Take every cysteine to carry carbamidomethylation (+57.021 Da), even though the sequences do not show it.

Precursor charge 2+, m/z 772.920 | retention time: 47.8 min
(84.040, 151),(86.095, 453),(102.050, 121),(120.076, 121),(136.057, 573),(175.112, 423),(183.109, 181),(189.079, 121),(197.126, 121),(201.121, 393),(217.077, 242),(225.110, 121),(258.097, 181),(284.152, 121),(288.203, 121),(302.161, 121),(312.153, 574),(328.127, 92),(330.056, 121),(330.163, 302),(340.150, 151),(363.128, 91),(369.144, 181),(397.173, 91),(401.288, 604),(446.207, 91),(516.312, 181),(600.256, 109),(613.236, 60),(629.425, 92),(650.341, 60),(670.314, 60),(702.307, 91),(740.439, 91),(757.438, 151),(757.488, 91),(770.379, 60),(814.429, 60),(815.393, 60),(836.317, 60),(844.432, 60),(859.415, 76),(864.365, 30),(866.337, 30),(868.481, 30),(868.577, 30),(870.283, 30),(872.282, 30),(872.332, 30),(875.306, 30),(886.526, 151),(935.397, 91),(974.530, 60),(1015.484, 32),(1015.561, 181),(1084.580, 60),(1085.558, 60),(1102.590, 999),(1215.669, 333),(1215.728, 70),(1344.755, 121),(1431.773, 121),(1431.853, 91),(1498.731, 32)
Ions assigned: 86.095 = imm. L/I | 175.112 = y1 | 183.109 = b2-H2O | 201.121 = b2 | 288.203 = y2 | 302.161 = a3 | 312.153 = b3-H2O | 330.163 = b3 | 401.288 = y3 | 516.312 = y4 | 740.439 = y6-NH3 | 757.438 = y6 | 770.379 = b7-H2O | 868.481 = y7-H2O | 886.526 = y7 | 1015.561 = y8 | 1084.580 = y9-H2O | 1085.558 = y9-NH3 | 1102.590 = y9 | 1215.669 = y10 | 1431.773 = y12
Proposed sequence: ISELSEEQIDILR
Est. probability: 0.99
Close rivals: -
Modifications: none
Cleavages seen: 11 of 12
Precursor neutral mass: 1543.825 Da

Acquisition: Phosphoproteomic-style LC-MS/MS runs of what is probably Klebsiella pneumoniae, with peptides enriched by hydroxy acid-modified metal oxide chromatography (HAMMOC). Runs include enriched samples, a precipitate fraction and a magA-labelled sample set, each in duplicate. Proteolytic enzyme: trypsin.